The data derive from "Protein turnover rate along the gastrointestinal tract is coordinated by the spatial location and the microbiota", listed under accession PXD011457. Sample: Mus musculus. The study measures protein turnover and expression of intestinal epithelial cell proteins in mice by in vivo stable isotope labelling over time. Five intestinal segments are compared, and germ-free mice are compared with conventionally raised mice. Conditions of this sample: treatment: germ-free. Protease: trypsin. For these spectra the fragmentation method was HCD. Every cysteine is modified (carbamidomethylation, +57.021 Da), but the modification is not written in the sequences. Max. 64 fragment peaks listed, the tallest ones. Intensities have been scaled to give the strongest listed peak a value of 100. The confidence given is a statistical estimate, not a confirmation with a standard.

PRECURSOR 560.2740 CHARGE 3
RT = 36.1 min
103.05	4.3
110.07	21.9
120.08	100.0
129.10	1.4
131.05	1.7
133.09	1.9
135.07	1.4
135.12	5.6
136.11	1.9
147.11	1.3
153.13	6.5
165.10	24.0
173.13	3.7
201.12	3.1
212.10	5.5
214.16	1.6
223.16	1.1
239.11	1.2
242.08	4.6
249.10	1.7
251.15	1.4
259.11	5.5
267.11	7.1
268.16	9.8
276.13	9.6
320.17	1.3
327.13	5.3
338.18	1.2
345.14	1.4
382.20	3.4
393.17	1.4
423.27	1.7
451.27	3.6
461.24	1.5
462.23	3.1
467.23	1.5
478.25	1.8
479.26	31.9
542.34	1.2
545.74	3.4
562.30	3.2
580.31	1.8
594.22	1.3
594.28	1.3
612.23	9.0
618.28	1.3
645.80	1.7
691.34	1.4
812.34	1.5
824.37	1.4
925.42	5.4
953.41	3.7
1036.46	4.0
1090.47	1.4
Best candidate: FQLSIHETEDPNDK(+6.02)
Assignment confidence: confident
PTMs: a heavy SILAC label on K14; Elemental formula: C66[13C]6H109N19O27; Precursor mass error: +3.6 ppm; Matched intensity: 76%; Organism: Mus musculus
Matched peaks:
103.05	4.3 <unknown>
110.07	21.9 <immonium H>
120.08	100.0 <immonium F>
129.10	1.4 <unknown>
131.05	1.7 <unknown>
133.09	1.9 <unknown>
135.07	1.4 <unknown>
135.12	5.6 <y(1)-H2O>
136.11	1.9 <y(1)-NH3>
147.11	1.3 <unknown>
153.13	6.5 <y(1)>
165.10	24.0 <unknown>
173.13	3.7 <LS-CO internal>
201.12	3.1 <LS internal>
212.10	5.5 <PN internal>
214.16	1.6 <unknown>
223.16	1.1 <IH-CO internal>
239.11	1.2 <HE-CO internal>
242.08	4.6 <unknown>
249.10	1.7 <HE-H2O internal>
251.15	1.4 <IH internal>
259.11	5.5 <b(2)-NH3>
267.11	7.1 <HE internal>
268.16	9.8 <y(2)>
276.13	9.6 <b(2)>
320.17	1.3 <SIH-H2O internal>
327.13	5.3 <DPN internal>
338.18	1.2 <SIH internal>
345.14	1.4 <unknown>
382.20	3.4 <y(3)>
393.17	1.4 <unknown>
423.27	1.7 <unknown>
451.27	3.6 <LSIH internal>
461.24	1.5 <y(4)-H2O>
462.23	3.1 <y(4)-NH3>
467.23	1.5 <SIHE internal>
478.25	1.8 <unknown>
479.26	31.9 <y(4)>
542.34	1.2 <unknown>
545.74	3.4 <y(9)^2>
562.30	3.2 <unknown>
580.31	1.8 <unknown>
594.22	1.3 <unknown>
594.28	1.3 <y(5)>
612.23	9.0 <unknown>
618.28	1.3 <unknown>
645.80	1.7 <y(11)^2>
691.34	1.4 <unknown>
812.34	1.5 <unknown>
824.37	1.4 <y(7)>
925.42	5.4 <unknown>
953.41	3.7 <y(8)>
1036.46	4.0 <unknown>
1090.47	1.4 <y(9)>